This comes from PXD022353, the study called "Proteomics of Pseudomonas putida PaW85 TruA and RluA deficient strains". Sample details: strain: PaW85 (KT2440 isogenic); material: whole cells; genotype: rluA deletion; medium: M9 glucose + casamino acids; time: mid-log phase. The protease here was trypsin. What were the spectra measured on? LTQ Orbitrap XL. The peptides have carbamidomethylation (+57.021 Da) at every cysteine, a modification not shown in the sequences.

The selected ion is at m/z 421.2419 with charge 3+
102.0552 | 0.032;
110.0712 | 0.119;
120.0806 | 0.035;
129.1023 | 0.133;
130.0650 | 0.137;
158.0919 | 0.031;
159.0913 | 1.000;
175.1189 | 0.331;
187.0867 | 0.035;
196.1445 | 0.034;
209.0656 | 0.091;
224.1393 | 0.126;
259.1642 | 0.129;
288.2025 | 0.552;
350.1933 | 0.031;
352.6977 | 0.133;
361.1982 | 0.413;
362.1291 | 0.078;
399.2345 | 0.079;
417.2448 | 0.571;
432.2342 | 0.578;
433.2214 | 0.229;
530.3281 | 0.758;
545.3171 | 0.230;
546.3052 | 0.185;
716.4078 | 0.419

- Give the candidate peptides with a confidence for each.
  (pyro)-QLHALWLELR
How sure: 0.90

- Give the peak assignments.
  102.0552 E immonium, 110.0712 H immonium, 158.0919 y1-NH3, 159.0913 W immonium, 175.1189 y1, 288.2025 y2, 350.1933 y5-NH3++, 399.2345 y3-H2O, 417.2448 y3, 433.2214 b4, 530.3281 y4, 546.3052 b5, 716.4078 y5